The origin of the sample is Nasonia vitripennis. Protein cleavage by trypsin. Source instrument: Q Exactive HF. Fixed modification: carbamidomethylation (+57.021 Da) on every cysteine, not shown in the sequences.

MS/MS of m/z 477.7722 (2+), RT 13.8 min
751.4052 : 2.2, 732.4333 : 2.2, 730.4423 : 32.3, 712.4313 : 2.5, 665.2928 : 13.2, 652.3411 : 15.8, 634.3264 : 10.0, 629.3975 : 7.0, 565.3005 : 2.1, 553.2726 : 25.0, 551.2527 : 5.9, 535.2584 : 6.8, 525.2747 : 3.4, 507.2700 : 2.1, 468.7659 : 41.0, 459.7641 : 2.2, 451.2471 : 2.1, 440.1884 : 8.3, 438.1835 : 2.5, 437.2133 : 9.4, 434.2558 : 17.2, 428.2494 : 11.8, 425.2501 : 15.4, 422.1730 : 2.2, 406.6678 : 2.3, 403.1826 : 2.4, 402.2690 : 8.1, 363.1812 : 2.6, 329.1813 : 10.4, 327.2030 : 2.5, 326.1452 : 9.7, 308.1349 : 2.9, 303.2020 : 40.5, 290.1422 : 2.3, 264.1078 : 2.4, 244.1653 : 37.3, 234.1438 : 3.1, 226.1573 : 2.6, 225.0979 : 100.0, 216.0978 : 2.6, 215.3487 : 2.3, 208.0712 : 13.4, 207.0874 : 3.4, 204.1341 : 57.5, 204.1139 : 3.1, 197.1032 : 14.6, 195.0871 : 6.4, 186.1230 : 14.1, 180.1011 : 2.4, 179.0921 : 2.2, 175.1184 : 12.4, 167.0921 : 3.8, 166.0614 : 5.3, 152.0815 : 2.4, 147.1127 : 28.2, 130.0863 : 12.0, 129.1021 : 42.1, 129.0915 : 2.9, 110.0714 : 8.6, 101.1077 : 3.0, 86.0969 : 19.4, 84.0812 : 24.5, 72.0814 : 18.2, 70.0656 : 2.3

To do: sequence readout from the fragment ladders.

The neutral mass of the precursor (m/z 477.7722, 2+) is 953.530 Da.

y ladder as read from the C-terminus, with water plus a proton (19.018) as the base:
y1 147.1127: +128.0949 = K
y2 204.1341: +57.0214 = G
y3 303.2020: +99.0679 = V
y4 402.2690: +99.0670 = V
y6 629.3975: +227.1285 = perhaps A + R, or L/I + N, or Q + V (order unknown)
y7 730.4423: +101.0448 = T
From: last y ion; to: whole peptide (MH+); difference: 224.09 = perhaps H + S (order unknown)

b series (read from the N-terminus; start 1.007, a proton):
b2 225.0979: +224.0906 = perhaps H + S (order unknown)
b3 326.1452: +101.0473 = T
b4 440.1884: +114.0432 = N
b5 553.2726: +113.0842 = L/I
b6 652.3411: +99.0685 = V
b7 751.4052: +99.0641 = V
Last b ion to whole peptide (MH+, less water): 185.12 = perhaps G + K (order unknown)

Sequence with mass gaps: [224.0906 Da]TNLVVGK. L is written for L/I.

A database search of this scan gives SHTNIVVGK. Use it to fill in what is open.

224.0906 = SH (calculated 224.091)
Whole peptide: calculated 953.529 Da, measured 953.530.

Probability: 0.99
Fragment annotation: 147.1127 = y1, 204.1341 = y2, 303.2020 = y3, 402.2690 = y4, 629.3975 = y6, 730.4423 = y7, 434.2558 = y8^2, 225.0979 = b2, 326.1452 = b3, 440.1884 = b4, 553.2726 = b5, 652.3411 = b6, 751.4052 = b7, 129.1021 = y1-H2O, 130.0863 = y1-NH3, 186.1230 = y2-H2O, 712.4313 = y7-H2O, 425.2501 = y8-H2O^2, 207.0874 = b2-H2O, 308.1349 = b3-H2O, 422.1730 = b4-H2O, 535.2584 = b5-H2O, 634.3264 = b6-H2O, 197.1032 = a2, 525.2747 = a5, 468.7659 = parent-H2O^2, 216.0978 = int TN, 327.2030 = int NIV, 329.1813 = int TNI, 428.2494 = int TNIV, 72.0814 = imm V, 84.0812 = imm K-NH3, 86.0969 = imm L/I, 101.1077 = imm K, 110.0714 = imm H